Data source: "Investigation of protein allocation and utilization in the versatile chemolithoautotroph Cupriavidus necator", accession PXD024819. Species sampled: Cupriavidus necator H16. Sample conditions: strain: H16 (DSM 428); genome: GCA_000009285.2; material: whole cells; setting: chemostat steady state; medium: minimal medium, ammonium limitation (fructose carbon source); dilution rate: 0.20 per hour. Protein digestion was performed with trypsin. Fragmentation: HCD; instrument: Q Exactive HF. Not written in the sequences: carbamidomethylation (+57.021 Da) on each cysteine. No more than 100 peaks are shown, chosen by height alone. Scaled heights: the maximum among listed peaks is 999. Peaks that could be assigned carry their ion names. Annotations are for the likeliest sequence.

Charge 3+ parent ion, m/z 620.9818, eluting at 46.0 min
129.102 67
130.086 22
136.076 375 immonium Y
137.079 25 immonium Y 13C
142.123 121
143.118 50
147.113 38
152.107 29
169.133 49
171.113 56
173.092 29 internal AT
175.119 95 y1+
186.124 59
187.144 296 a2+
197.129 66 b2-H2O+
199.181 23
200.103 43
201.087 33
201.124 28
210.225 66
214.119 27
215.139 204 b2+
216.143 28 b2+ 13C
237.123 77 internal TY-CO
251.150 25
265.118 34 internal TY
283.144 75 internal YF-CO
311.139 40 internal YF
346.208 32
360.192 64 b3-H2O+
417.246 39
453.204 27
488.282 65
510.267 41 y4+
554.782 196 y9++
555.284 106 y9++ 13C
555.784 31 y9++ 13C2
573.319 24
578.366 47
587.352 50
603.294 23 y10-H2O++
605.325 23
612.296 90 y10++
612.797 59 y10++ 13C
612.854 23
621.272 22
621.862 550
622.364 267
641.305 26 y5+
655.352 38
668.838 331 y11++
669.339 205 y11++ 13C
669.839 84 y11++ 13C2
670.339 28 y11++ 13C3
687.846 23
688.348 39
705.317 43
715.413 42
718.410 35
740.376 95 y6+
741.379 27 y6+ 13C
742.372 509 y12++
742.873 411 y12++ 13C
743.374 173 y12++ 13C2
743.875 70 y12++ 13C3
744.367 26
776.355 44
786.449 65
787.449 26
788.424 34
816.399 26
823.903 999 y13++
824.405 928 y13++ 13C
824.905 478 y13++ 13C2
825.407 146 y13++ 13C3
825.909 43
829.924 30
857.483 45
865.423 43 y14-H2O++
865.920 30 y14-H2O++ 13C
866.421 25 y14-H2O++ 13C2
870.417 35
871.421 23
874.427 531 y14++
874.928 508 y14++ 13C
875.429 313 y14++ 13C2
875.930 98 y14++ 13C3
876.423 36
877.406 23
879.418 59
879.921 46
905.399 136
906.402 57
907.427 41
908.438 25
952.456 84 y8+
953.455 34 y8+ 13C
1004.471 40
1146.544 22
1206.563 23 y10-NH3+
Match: ITYFLDRPDVMATYR, 0.99
Modifications: none; Precursor error: -0.2 ppm; Explained intensity: 73%; Cleavages seen: 11 of 14; Organism: Cupriavidus necator; Precursor neutral mass: 1859.924 Da; Stretches of unproven order: P8-D9, A12-Y14